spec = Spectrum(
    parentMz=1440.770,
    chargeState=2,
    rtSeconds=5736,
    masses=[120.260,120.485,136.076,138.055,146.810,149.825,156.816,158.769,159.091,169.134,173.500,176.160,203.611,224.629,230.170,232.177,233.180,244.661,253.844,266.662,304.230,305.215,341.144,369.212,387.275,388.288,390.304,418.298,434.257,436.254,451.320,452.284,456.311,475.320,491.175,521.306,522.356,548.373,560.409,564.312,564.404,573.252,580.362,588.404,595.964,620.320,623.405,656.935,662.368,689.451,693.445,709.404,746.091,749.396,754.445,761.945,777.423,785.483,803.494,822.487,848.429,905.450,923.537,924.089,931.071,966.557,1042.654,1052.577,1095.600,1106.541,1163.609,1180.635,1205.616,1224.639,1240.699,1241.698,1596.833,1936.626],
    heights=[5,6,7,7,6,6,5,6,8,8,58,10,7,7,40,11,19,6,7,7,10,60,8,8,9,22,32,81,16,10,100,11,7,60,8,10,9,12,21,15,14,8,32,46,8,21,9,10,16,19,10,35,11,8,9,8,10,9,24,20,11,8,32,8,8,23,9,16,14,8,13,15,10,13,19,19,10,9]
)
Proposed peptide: [TMTpro]-IGITNYEEYSLIQETIEEK[TMTpro]
Probability correct: 99%
Next best: n/a
Calculated monoisotopic mass: 2879.5301 Da
Cleavages seen: 15 of 18
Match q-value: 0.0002
Precursor neutral mass: 2879.525 Da
Residues whose order the peaks leave open: Y9-I12
Fragment assignments: 451.32 = y1 | 418.30 = b1 | 305.22 = intact tag | 475.32 = b2 | 588.40 = b3 | 709.40 = y3 | 923.54 = y5 | 390.30 = a1 | 580.36 = y2 | 803.49 = b5 | 966.56 = b6 | 560.41 = a3 | 822.49 = y4 | 689.45 = b4 | 1052.58 = y6 | 1180.64 = y7 | 1095.60 = b7 | 1163.61 = y7-NH3 | 1224.64 = b8 | 785.48 = b5-H2O | 136.08 = imm. Y

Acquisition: The sample material stems from Rattus norvegicus. Experimental condition: material: whole brain. The digesting enzyme was trypsin. Instrument: Orbitrap Fusion, HCD.